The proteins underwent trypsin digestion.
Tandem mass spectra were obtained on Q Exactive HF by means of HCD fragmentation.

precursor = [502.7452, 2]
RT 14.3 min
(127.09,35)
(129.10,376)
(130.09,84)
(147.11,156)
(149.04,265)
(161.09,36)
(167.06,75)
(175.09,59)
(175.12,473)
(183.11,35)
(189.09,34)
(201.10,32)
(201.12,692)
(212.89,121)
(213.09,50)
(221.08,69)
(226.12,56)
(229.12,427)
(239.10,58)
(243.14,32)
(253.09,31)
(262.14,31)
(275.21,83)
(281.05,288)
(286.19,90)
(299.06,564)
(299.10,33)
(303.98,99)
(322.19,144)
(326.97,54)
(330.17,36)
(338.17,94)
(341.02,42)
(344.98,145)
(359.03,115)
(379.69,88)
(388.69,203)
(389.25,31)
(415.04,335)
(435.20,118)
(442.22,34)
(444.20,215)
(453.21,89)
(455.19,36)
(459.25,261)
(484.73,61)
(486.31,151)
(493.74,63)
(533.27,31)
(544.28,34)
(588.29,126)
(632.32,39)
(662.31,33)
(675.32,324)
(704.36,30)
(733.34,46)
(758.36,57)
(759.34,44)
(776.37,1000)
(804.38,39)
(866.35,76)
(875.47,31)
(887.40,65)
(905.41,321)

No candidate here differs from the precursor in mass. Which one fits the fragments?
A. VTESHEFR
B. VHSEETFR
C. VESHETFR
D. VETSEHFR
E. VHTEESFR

VETSEHFR, labeled D. Tally of matched b and y ions: 10 for A, 4 for B, 7 for C, 12 for D and 4 for E.

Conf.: 0.99
Fragment ions:
m/z 161.09: TS-CO internal
m/z 175.12: y1
m/z 189.09: TS internal
m/z 201.12: a2
m/z 229.12: b2
m/z 322.19: y2
m/z 330.17: b3
m/z 338.17: y5++
m/z 379.69: y6-H2O++
m/z 388.69: y6++
m/z 442.22: y3-NH3
m/z 444.20: y7-H2O++
m/z 453.21: y7++
m/z 455.19: TSEH internal
m/z 459.25: y3
m/z 493.74: precursor-H2O++
m/z 588.29: y4
m/z 675.32: y5
m/z 758.36: y6-H2O
m/z 759.34: y6-NH3
m/z 776.37: y6
m/z 887.40: y7-H2O
m/z 905.41: y7